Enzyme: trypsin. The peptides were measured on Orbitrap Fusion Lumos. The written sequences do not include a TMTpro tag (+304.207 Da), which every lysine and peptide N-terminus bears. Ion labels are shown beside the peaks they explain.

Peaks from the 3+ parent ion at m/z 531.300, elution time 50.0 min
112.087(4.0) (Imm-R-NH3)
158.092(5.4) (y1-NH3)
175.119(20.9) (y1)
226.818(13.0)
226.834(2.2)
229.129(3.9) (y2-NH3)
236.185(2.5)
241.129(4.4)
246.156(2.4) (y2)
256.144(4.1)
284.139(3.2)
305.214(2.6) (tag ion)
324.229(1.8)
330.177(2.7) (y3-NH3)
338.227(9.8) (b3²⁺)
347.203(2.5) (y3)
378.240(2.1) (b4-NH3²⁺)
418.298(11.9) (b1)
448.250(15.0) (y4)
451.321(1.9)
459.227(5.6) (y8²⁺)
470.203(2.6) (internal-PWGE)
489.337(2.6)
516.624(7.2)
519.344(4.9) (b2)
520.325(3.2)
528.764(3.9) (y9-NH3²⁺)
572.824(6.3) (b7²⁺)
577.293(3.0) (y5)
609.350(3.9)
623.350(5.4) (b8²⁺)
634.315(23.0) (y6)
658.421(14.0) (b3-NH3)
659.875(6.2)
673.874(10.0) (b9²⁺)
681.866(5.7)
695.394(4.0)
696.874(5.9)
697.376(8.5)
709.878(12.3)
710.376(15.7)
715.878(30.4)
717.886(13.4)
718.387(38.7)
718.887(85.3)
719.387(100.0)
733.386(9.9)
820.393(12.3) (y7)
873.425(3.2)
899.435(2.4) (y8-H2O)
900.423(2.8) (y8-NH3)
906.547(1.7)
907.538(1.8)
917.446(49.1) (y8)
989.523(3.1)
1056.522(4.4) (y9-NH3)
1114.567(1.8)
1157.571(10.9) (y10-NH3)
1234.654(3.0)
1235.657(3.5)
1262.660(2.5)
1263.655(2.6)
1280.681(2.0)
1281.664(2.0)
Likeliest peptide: LTRPWGETTAR 0.99
PTMs: only the fixed ones
Chemical formula: C64[13C]7H115N19[15N]2O20
Monoisotopic mass: 1590.8803 Da
Matched intensity: 37%
Observed mass: 1590.878 Da
Residues the ladder does not order: none